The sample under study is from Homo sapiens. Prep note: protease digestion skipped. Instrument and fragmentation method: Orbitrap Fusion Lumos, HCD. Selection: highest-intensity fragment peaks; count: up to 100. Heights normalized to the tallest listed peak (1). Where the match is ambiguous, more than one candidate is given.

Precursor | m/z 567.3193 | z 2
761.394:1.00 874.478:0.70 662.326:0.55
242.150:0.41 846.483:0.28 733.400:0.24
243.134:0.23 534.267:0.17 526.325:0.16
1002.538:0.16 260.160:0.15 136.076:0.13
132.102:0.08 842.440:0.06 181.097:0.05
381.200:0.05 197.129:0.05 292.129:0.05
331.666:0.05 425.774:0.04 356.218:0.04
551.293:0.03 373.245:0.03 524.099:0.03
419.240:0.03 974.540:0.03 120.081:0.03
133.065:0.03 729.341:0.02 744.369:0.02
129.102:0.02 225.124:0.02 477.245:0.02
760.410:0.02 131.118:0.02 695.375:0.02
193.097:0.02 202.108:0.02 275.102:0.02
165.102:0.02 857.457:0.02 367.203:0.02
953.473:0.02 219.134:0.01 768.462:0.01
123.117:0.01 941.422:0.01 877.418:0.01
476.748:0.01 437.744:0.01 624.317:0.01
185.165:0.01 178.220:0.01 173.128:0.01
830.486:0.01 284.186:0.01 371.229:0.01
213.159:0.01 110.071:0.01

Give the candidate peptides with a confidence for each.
{"RYVDQVLQL": 0.99}

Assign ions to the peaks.
* 761.394 = b6+
* 874.478 = b7+
* 662.326 = b5+
* 242.150 = y2-H2O+
* 846.483 = a7+
* 733.400 = a6+
* 243.134 = y2-NH3+
* 534.267 = b4+
* 1002.538 = b8+
* 260.160 = y2+
* 136.076 = immonium Y
* 132.102 = y1+
* 381.200 = b6++
* 331.666 = b5++
* 356.218 = y3-NH3+
* 373.245 = y3+
* 419.240 = b3+
* 974.540 = a8+
* 744.369 = b6-NH3+
* 857.457 = b7-NH3+
* 437.744 = b7++
* 185.165 = internal-VL-CO
* 213.159 = internal-VL

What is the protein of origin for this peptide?
Cation-independent mannose-6-phosphate receptor (IGF2R, P11717), residues 1582 to 1590.